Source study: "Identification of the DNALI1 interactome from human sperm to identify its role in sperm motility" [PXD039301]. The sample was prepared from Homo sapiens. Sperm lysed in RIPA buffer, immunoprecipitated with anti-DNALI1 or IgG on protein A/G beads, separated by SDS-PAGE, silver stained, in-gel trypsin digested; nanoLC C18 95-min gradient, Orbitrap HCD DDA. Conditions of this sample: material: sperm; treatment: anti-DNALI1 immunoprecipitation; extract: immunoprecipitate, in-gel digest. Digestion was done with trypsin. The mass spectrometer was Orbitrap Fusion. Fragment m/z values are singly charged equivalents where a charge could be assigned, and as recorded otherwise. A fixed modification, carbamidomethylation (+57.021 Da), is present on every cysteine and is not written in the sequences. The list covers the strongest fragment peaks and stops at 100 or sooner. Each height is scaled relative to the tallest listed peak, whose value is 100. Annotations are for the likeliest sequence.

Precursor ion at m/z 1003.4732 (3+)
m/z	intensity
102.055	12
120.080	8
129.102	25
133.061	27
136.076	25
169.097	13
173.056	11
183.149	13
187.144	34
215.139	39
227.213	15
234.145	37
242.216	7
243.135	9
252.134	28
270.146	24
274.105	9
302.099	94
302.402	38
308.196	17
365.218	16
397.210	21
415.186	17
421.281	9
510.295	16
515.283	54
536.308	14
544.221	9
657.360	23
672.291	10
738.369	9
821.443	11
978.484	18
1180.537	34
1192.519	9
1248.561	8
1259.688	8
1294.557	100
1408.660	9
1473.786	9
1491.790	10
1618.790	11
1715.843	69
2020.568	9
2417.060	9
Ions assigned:
234.145 y2 +SK
397.210 y3 +Y
510.295 y4 +L
657.360 y5 +F
978.484 y8 +GTY
1180.537 y10 +SD
1408.660 y12 +LD
1618.790 y14 +PI
1715.843 y15 +P
173.056 b2 +N[Deamidated]G
302.099 b3 +E
415.186 b4 +L
544.221 b5 +E
672.291 b6 +Q
1192.519 b10
129.102 y1-H2O
274.105 a3
215.139 int. EL-CO
243.135 int. EL
308.196 int. PPI
421.281 int. PPIL
536.308 int. PPILD
102.055 immonium E
120.080 immonium F
136.076 immonium Y
Best match: N[Deamidated]GELEQDYKNTPPILDSDGTYFLYSK
How sure: high
Calculated mass: 3007.3975 Da
Matched intensity: 56%
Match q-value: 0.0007
Neutral mass: 3007.398 Da
Order not shown by the fragments: N1-G2, D7-N10, P13-I14, L15-D16, S17-D18, G19-Y21, S25-K26